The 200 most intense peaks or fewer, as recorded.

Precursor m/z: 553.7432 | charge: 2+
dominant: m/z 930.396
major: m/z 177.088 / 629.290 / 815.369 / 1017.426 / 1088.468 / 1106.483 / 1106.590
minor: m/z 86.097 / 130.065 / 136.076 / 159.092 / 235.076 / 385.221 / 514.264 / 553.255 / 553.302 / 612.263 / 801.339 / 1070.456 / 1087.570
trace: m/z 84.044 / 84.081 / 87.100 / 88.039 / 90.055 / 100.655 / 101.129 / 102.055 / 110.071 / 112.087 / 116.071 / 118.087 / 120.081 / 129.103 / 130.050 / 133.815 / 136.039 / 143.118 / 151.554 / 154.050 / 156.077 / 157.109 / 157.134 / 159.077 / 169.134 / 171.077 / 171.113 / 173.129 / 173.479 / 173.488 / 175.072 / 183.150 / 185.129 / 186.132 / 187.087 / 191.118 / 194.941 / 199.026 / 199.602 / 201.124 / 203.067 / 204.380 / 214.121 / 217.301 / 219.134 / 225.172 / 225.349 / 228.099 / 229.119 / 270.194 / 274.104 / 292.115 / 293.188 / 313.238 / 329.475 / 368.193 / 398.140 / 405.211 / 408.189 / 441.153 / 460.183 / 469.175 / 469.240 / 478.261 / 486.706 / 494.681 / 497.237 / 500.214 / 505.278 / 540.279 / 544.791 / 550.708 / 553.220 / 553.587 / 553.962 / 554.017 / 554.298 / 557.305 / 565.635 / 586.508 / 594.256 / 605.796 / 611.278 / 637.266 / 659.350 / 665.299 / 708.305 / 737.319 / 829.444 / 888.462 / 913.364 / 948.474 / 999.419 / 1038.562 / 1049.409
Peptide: RLDEDWDSA
How sure: almost certain, 99%
Could also be: nothing close
PTMs: none | Elemental formula: C46H67N13O19 | Calculated monoisotopic mass: 1105.4676 Da | Explained intensity: 59% | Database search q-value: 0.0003 | Protein match: Cyclic AMP-dependent transcription factor ATF-6 alpha (ATF6, P18850) | Position in protein: 22-30 | Stretches of unproven order: R1-L2
Peak labels:
| m/z | ion |
|---|---|
| 84.04 | Imm-E-H2O |
| 86.10 | Imm-L/I |
| 87.10 | Imm-L/I isotope |
| 88.04 | Imm-D |
| 90.06 | y1 |
| 102.06 | Imm-E |
| 112.09 | Imm-R-NH3 |
| 159.08 | y2-H2O |
| 159.09 | Imm-W |
| 175.07 | int(DS-CO) |
| 177.09 | y2 |
| 201.12 | int(LD-CO) |
| 203.07 | int(DS) |
| 229.12 | int(LD) |
| 270.19 | b2 |
| 274.10 | y3-H2O |
| 292.12 | y3 |
| 368.19 | b3-NH3 |
| 385.22 | b3 |
| 408.19 | b6 2+ |
| 460.18 | y4-H2O |
| 497.24 | b4-NH3 |
| 500.21 | b8-H2O 2+ |
| 514.26 | b4 |
| 611.28 | b5-H2O |
| 612.26 | b5-NH3 |
| 629.29 | b5 |
| 815.37 | b6 |
| 913.36 | b7-NH3 |
| 930.40 | b7 |
| 999.42 | b8-H2O |
| 1017.43 | b8 |
| 1106.48 | precursor |

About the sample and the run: The sample is from Homo sapiens. Sample details: run type: fraction series; strain: SK-N-MC expressing HLA-A*02:01; material: cells; health: Ewing sarcoma; treatment: untreated; extract: HLA class I peptides (bb7.2 immunoprecipitation); fraction: 6. The samples were not digested with a protease. Acquired on Orbitrap Fusion.